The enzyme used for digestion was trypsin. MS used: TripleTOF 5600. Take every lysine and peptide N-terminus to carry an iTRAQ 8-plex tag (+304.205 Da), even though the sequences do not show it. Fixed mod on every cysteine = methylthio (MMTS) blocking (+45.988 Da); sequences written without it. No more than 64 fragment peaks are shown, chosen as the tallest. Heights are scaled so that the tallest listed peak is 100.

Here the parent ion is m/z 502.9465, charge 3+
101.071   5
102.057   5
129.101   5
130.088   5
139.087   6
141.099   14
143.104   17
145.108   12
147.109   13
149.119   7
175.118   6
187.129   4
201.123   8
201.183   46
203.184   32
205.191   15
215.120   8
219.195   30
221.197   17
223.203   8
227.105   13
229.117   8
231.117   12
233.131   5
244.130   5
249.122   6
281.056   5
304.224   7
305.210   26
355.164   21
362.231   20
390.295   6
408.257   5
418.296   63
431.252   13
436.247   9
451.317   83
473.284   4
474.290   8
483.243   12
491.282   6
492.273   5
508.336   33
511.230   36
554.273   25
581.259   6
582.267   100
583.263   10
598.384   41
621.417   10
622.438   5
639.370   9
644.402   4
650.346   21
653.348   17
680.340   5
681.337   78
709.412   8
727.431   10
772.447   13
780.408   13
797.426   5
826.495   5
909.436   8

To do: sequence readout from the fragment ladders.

Since the precursor at m/z 502.9465 has charge 3+, its neutral mass is 1505.818 Da.

y ladder as read from the C-terminus, with water plus a proton (19.018) as the base:
y1 451.317: +432.299 = K(+304.21)
y2 598.384: +147.067 = F
y3 727.431: +129.047 = E
y4 826.495: +99.064 = V
Beyond the last y ion, up to the whole peptide (MH+): 680.33 = a gap, left open

b series, read from the N-terminus, beginning at a proton (1.007):
b1 362.231: +361.224 = G with the terminal +304.21
b2 511.230: +148.999 = C(+45.99)
b3 582.267: +71.037 = A
b4 681.337: +99.070 = V
b5 780.408: +99.071 = V
b6 909.436: +129.028 = E
Last b ion to whole peptide (MH+, less water): 579.38 = a gap that fits F + K(+304.21) (order open)

Sequence matched: GCAVVEFK (theoretical mass 1505.820 Da).

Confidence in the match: 99%
Marked peaks: 451.317 = y1, 598.384 = y2, 727.431 = y3, 826.495 = y4, 362.231 = b1, 511.230 = b2, 582.267 = b3, 681.337 = b4, 780.408 = b5, 909.436 = b6, 709.412 = y3-H2O, 483.243 = a2, 554.273 = a3, 201.123 = internal-VE-CO, 229.117 = internal-VE, 305.210 = tag ion